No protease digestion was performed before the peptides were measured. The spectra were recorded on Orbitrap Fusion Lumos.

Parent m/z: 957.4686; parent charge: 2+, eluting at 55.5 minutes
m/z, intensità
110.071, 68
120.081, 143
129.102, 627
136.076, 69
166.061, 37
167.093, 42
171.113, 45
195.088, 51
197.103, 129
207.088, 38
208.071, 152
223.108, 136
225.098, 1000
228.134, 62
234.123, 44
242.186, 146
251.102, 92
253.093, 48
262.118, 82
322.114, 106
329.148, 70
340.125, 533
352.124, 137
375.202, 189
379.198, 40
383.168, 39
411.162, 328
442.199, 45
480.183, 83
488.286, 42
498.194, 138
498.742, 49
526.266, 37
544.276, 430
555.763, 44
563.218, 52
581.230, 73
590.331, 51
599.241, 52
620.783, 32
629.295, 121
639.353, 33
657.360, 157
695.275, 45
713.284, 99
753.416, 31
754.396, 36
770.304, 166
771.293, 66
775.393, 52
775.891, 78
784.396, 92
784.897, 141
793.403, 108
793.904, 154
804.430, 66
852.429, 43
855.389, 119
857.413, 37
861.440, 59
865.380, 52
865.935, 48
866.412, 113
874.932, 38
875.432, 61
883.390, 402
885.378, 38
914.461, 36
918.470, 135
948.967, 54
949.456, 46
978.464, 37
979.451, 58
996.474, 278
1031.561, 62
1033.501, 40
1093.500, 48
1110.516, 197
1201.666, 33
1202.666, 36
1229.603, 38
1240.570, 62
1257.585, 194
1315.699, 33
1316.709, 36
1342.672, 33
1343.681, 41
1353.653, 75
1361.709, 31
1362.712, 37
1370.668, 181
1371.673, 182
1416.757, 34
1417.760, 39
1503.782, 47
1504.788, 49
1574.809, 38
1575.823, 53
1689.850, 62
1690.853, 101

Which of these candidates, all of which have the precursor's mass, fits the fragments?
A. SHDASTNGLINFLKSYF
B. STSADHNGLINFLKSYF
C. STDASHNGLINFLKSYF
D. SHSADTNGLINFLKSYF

Answer A: SHDASTNGLINFLKSYF.

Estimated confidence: 99%
Matched peaks: 110.07: Imm-H; 120.08: Imm-F; 136.08: Imm-Y; 171.11: int(GL); 197.10: a2; 207.09: b2-H2O; 223.11: int(SY-CO); 225.10: b2; 228.13: int(IN); 234.12: int(NF-CO); 242.19: int(LK); 251.10: int(SY); 253.09: int(HD); 262.12: int(NF); 322.11: b3-H2O; 329.15: y2; 340.13: b3; 375.20: int(INF); 379.20: int(KSY); 383.17: a4; 411.16: b4; 442.20: b9^2; 480.18: b5-H2O; 488.29: int(LINF); 498.19: b5; 498.74: b10^2; 526.27: y4-H2O; 544.28: y4; 555.76: b11^2; 581.23: b6-H2O; 599.24: b6; 620.78: b12-NH3^2; 629.30: b12^2; 639.35: y5-H2O; 657.36: y5; 695.28: b7-H2O; 713.28: b7; 770.30: b8; 784.40: b15-H2O^2; 784.90: b15-H2O^2+i; 793.40: b15^2; 793.90: b15^2+i; 804.43: y6; 855.39: a9; 865.38: b9-H2O; 865.94: b16-H2O^2; 866.41: b16-NH3^2; 874.93: b16^2; 875.43: b16^2+i; 883.39: b9; 918.47: y7; 948.97: p-NH3^2; 978.46: b10-H2O; 979.45: b10-NH3; 996.47: b10; 1031.56: y8; 1093.50: b11-NH3; 1110.52: b11; 1201.67: y10; 1202.67: y10+i; 1257.59: b12; 1315.70: y11; 1316.71: y11+i; 1342.67: a13; 1343.68: a13+i; 1353.65: b13-NH3; 1370.67: b13; 1371.67: b13+i; 1416.76: y12; 1417.76: y12+i; 1503.78: y13; 1504.79: y13+i; 1574.81: y14; 1575.82: y14+i; 1689.85: y15; 1690.85: y15+i